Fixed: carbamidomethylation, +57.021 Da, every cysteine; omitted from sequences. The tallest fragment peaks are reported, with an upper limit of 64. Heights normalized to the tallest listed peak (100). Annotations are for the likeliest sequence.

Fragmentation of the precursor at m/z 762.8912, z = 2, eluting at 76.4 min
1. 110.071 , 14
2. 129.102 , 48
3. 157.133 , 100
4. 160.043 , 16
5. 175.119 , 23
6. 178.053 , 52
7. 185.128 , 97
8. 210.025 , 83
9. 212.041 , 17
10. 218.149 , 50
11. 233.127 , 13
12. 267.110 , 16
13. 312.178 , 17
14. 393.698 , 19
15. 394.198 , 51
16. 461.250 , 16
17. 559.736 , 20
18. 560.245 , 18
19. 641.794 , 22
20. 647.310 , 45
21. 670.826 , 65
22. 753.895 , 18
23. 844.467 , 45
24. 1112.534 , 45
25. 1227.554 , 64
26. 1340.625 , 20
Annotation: 218.15 [y2 +AK]; 647.31 [y5 +YHE]; 1112.53 [y9]; 1227.55 [y10 +D]; 670.83 [y11++ +L]; 185.13 [b2 +AL]; 129.10 [y1-H2O]; 157.13 [a2]; 267.11 [int HE]; 110.07 [immonium H]
Call: ALLDSSYKYHEAK
Est. probability: 90%
Modifications: none
Calculated monoisotopic mass: 1523.7620 Da
Precursor error: +3.8 ppm
Share of listed intensity explained: 55%
Bonds covered: 5 of 12
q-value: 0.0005
Taxon: Pseudomonas aeruginosa
Order not shown by the fragments: A1-L2, S5-K8, Y9-E11, A12-K13

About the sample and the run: This sample is of Pseudomonas aeruginosa PAO1 origin. The sample: strain: PAO1; material: cell lysate; medium: iron-starvation medium. Proteins were proteolysed with trypsin. Which instrument? Q Exactive.